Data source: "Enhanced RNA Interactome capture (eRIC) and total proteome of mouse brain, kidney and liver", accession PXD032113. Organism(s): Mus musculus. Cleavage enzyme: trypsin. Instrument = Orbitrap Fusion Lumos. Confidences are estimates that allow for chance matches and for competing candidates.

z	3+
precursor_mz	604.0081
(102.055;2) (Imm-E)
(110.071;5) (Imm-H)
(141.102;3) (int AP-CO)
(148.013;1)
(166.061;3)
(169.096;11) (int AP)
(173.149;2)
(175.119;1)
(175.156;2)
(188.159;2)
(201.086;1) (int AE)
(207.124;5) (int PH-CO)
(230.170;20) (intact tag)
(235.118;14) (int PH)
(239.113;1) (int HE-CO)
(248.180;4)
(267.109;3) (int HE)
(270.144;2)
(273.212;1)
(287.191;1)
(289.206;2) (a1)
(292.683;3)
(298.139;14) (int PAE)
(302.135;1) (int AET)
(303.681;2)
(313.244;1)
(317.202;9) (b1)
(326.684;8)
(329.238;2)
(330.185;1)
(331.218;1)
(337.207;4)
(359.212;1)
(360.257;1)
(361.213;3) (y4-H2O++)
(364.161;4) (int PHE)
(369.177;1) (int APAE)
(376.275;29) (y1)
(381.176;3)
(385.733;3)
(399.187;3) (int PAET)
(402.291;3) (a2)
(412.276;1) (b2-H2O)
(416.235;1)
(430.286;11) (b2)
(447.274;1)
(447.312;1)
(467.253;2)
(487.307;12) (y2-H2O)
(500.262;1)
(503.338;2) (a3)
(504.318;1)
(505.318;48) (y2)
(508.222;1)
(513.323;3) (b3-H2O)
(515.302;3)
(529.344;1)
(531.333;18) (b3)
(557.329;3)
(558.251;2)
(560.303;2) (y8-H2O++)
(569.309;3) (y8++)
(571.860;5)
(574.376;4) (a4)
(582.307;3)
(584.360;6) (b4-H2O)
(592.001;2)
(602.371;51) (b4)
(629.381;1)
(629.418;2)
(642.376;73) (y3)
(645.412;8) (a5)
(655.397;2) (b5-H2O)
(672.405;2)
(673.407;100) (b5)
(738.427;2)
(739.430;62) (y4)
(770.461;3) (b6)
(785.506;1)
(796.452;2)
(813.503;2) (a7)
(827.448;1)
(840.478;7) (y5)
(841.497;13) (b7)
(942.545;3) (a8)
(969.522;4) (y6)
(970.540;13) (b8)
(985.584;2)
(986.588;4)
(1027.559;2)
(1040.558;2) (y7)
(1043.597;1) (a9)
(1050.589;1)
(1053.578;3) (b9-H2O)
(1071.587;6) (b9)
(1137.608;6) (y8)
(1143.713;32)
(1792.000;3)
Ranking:
#1 (tmt)-SITAAPAETPHEK(tmt), probability 0.99
Formula: C74[13C]8H134N18[15N]2O25
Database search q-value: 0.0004
From protein: Serine/threonine-protein kinase SMG1 (Smg1, Q8BKX6)
Location: 2024-2036
Measured neutral mass: 1809.002 Da
Residues whose order the peaks leave open: none